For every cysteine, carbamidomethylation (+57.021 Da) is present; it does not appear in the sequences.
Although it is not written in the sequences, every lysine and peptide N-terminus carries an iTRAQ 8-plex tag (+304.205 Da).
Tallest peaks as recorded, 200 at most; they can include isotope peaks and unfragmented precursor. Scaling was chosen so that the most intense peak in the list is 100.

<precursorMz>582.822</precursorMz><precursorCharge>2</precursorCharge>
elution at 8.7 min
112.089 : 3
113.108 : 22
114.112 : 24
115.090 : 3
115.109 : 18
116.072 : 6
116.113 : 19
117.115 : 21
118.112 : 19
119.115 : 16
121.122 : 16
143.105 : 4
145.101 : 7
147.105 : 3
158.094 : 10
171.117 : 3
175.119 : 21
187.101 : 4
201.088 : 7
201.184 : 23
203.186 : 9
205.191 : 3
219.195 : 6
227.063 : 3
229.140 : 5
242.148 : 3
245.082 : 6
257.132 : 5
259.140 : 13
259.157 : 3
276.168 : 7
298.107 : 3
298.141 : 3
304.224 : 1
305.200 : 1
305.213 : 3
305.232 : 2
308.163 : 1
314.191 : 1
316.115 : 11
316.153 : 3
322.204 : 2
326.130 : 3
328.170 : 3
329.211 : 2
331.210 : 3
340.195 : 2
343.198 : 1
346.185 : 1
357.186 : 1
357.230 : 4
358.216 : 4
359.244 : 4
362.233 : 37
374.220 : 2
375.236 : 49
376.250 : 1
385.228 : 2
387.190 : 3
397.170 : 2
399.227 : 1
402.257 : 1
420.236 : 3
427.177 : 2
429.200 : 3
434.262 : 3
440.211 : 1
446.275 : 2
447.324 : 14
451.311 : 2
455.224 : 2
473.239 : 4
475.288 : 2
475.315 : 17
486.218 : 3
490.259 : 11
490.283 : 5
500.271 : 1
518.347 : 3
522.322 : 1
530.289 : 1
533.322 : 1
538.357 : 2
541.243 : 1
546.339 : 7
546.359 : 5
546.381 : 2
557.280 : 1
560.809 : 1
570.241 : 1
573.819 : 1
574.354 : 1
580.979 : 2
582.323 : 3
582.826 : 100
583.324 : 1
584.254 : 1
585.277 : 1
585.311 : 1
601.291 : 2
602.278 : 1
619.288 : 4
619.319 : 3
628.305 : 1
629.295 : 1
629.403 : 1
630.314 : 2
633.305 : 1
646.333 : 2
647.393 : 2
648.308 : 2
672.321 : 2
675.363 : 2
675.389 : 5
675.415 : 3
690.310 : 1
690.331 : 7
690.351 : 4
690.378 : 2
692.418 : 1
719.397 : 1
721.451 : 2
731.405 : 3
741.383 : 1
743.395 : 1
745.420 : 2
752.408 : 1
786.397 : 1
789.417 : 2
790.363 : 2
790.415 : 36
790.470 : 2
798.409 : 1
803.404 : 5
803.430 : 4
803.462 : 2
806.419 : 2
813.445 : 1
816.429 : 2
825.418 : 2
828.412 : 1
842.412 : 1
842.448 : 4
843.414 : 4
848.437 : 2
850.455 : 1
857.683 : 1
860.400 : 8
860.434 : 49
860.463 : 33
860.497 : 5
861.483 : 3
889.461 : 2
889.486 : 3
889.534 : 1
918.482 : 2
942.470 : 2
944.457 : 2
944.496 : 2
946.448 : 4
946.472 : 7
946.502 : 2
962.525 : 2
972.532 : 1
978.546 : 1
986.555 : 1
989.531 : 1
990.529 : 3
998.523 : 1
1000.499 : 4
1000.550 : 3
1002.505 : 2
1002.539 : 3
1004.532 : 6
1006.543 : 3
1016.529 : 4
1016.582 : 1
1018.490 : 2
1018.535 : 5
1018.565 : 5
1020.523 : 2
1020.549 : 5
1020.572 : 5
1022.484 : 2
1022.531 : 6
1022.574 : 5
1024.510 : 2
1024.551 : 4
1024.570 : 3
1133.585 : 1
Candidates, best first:
1) GLAEDVTR | 99%
Molecular formula: C42[13C]7H85N14[15N]O17; Calculated monoisotopic mass: 1163.6453 Da; Explained intensity: 51%; Backbone bonds with an ion: 7 of 7; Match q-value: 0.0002; Protein: Paralemmin-1 (Palm, Q920Q0); Protein's organism: Rattus norvegicus; Precursor neutral mass: 1163.629 Da; Order not fixed by the main ion series: none
Fragment matches: 582.83 parent 2+, 375.24 y3, 362.23 b1, 790.42 b5, 114.11 reporter, 113.11 reporter, 117.12 reporter, 175.12 y1, 118.11 reporter, 116.11 reporter, 115.11 reporter, 475.32 b2, 121.12 reporter, 119.12 reporter, 447.32 a2, 259.14 y2-NH3, 316.12 internal AED, 490.26 y4, 158.09 y1-NH3, 276.17 y2, 546.36 b3, 675.39 b4, 690.35 y6, 473.24 y4-NH3, 357.23 y3-H2O, 803.43 y7, 429.20 internal LAED, 990.53 b7, 889.49 b6, 305.21 intact tag, 672.32 y6-H2O, 601.29 y5-H2O, 602.28 y5-NH3, 573.82 parent-H2O 2+, 972.53 b7-H2O, 786.40 y7-NH3, 583.32 parent 2+ iso1

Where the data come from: Derived from Rattus norvegicus. Recorded for this sample: strain: Sprague-Dawley; material: whole brain tissue; time: 24 h after surgery; mixed groups: cecal ligation and puncture sepsis and sham surgery. Cleaved with trypsin. Acquisition instrument: TripleTOF 5600.